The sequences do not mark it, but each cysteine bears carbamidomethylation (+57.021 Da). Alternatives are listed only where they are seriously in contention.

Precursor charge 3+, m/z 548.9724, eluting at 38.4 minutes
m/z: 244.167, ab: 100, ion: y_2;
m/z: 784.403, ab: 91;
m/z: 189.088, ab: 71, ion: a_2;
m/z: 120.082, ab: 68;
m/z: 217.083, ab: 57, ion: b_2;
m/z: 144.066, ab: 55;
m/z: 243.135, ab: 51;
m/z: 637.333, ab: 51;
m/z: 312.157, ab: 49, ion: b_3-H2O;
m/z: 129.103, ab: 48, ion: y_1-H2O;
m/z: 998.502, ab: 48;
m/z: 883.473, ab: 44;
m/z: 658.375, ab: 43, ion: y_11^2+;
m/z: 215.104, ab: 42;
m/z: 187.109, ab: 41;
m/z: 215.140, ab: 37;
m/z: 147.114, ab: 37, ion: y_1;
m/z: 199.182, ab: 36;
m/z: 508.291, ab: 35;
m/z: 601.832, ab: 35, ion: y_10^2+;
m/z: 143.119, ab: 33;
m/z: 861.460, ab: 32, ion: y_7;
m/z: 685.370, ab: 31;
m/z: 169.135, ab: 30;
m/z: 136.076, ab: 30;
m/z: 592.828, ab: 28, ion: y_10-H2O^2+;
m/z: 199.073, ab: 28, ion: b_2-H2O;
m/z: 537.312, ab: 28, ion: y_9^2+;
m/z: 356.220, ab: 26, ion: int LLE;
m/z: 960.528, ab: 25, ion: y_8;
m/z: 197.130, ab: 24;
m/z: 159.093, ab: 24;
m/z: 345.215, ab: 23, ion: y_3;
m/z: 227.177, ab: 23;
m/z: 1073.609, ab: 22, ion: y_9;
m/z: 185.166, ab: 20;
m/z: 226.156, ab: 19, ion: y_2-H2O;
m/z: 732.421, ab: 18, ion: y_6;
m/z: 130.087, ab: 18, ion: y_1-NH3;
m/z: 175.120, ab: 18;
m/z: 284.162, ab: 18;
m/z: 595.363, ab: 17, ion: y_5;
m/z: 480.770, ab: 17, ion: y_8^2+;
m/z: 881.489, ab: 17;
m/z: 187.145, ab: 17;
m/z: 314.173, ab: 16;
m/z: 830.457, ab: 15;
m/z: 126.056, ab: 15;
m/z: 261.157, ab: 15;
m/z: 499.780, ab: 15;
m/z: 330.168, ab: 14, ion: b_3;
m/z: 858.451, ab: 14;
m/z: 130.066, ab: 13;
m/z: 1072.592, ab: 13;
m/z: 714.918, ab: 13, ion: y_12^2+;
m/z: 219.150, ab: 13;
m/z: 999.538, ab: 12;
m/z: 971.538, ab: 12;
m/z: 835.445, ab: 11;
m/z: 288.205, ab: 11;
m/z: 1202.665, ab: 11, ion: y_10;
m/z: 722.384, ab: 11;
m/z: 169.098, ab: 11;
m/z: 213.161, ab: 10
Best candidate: DTLLELVEHHLTPK (0.99)
Modifications: none; Precursor error: +4.3 ppm; Share of listed intensity explained: 42%; Cleavages seen: 11 of 13; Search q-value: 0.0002; Protein match: Tumor necrosis factor alpha-induced protein 8-like protein 2 (TNFAIP8L2, F7DLW1); Neutral mass: 1643.895 Da

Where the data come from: Taxonomy: Equus caballus. Sample conditions: material: airway mucus from bronchoalveolar lavage fluid; extract: Alcian Blue precipitated mucus pellet, FASP tryptic digest. Digest: trypsin. Tandem mass spectra were obtained on Q Exactive HF by means of HCD fragmentation.